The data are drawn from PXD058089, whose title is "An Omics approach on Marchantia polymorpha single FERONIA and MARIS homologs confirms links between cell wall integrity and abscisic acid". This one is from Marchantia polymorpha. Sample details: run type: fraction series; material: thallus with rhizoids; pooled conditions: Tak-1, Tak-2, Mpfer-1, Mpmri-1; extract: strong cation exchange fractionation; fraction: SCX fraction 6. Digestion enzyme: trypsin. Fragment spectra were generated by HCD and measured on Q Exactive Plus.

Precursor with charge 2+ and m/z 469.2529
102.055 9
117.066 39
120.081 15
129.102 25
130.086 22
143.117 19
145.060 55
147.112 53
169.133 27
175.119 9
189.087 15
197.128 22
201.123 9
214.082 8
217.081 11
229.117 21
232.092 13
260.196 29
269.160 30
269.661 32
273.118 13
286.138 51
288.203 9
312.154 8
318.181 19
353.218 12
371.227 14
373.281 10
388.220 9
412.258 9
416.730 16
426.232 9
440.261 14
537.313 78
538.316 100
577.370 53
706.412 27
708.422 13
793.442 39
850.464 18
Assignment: SGSEGFLIK [confident, 99%]
Modifications: none
Calculated mass: 936.4916 Da
Mass error: -0.4 ppm
Bond coverage: 7 of 8
Neutral mass: 936.491 Da
Assignments:
102.055 9 Imm-E
117.066 39 a2
120.081 15 Imm-F
129.102 25 y1-H2O
130.086 22 y1-NH3
143.117 19 unknown
145.060 55 b2
147.112 53 y1
169.133 27 unknown
175.119 9 unknown
189.087 15 internal SE-CO
197.128 22 unknown
201.123 9 unknown
214.082 8 b3-H2O
217.081 11 internal SE
229.117 21 unknown
232.092 13 b3
260.196 29 y2
269.160 30 unknown
269.661 32 unknown
273.118 13 unknown
286.138 51 unknown
288.203 9 unknown
312.154 8 unknown
318.181 19 internal GFL
353.218 12 unknown
371.227 14 unknown
373.281 10 y3
388.220 9 y7-H2O++
412.258 9 unknown
416.730 16 y8-H2O++
426.232 9 unknown
440.261 14 unknown
537.313 78 unknown
538.316 100 unknown
577.370 53 y5
706.412 27 y6
708.422 13 unknown
793.442 39 y7
850.464 18 y8